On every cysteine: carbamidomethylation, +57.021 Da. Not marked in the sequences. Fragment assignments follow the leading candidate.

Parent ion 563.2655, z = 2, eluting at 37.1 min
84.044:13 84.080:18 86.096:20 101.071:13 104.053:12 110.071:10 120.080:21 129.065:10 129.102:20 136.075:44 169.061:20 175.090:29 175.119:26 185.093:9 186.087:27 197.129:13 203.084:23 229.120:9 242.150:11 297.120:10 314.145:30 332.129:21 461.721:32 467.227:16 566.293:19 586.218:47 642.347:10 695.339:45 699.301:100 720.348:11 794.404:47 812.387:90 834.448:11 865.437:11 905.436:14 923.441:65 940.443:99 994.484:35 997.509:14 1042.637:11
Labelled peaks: y(1)+ = 175.119; y(3)+ = 467.227; y(4)+ = 566.293; y(5)+ = 695.339; y(6)+ = 794.404; y(7)+ = 923.441; y(8)+ = 994.484; b(2)+ = 203.084; b(3)+ = 332.129; y(7)-H2O+ = 905.436; a(2)+ = 175.090; immonium E-H2O = 84.044; immonium M = 104.053; immonium Y = 136.075
Suggested sequence: MAEVEVYER, 99%
Monoisotopic mass: 1124.5172 Da
Intensity explained: 38%
Backbone bonds with an ion: 7 of 8
Residues the ladder does not order: Y7-E8

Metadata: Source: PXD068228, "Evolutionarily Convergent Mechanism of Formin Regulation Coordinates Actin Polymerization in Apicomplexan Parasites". The origin of the sample is Toxoplasma gondii ME49. The sample: strain: ME49; extract: in-gel tryptic digest. The digesting enzyme was trypsin. The instrument was Orbitrap Eclipse.